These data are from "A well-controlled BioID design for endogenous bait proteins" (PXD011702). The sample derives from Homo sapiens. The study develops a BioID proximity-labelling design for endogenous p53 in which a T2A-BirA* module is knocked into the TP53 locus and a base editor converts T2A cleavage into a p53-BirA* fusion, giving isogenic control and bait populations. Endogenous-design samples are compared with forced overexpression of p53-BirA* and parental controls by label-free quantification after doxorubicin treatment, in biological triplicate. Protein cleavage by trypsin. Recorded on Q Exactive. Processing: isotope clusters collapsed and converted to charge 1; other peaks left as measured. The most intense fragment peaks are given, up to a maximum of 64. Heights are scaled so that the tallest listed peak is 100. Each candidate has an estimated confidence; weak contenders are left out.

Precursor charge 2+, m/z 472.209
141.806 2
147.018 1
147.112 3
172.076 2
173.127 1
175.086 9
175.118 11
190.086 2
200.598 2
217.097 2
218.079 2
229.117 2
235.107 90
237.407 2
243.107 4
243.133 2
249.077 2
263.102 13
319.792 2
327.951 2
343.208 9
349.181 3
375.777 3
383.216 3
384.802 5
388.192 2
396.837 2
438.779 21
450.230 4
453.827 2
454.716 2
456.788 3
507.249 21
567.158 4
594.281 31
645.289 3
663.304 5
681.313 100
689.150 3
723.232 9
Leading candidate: DFSSGTSSR
ID confidence: very high, 99%
Mods: none | Formula: C37H58N12O17 | Backbone bonds with an ion: 6 of 8 | Protein: Glycerol-3-phosphate dehydrogenase, mitochondrial (GPD2, P43304) | Position in protein: 102-110 | Species: Homo sapiens | Measured neutral mass: 942.403 Da | Cleavage: one end was not made by the enzyme
Labelled peaks: {"175.118": "y(1)", "235.107": "a(2)", "263.102": "b(2)", "349.181": "y(3)", "450.230": "y(4)", "507.249": "y(5)", "594.281": "y(6)", "663.304": "y(7)-H2O", "681.313": "y(7)"}